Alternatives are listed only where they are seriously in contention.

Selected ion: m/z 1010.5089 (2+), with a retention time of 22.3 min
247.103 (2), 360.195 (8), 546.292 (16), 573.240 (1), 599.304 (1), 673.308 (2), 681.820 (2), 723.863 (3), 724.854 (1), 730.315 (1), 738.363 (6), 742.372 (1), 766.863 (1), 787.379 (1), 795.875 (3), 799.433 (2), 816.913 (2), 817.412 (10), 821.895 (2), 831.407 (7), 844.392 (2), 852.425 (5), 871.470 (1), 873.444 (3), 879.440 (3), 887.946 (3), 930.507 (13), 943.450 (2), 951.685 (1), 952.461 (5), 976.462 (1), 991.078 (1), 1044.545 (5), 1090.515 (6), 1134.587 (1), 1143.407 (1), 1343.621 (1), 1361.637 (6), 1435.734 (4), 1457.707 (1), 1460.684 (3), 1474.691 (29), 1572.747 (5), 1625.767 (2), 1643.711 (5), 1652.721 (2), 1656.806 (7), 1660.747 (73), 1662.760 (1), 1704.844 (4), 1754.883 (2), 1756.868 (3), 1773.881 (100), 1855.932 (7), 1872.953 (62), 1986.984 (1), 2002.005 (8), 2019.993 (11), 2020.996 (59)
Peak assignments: {"y4": 546.29, "y8": 976.46, "y9 +N": 1090.52, "b7": 817.41, "b8 +I": 930.51, "b9 +N": 1044.55, "b12 +SDD": 1361.64, "b15 +IWI": 1773.88, "b16 +V": 1872.95, "y15-H2O(2+)": 887.95, "b5-NH3": 573.24, "b12-H2O": 1343.62, "b13-NH3": 1457.71, "b14-H2O(2+)": 821.90, "b15-NH3": 1756.87, "b16-NH3": 1855.93, "parent": 2019.99}
Sequence: [Acetyl]-ANFQSKVINSDDIWIVE [0.35]
Neutral mass: 2019.003 Da

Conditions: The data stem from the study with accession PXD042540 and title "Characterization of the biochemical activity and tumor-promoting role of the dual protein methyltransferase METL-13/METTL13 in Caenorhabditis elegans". The sample analysed here came from Caenorhabditis elegans. The digestion used Glu-C.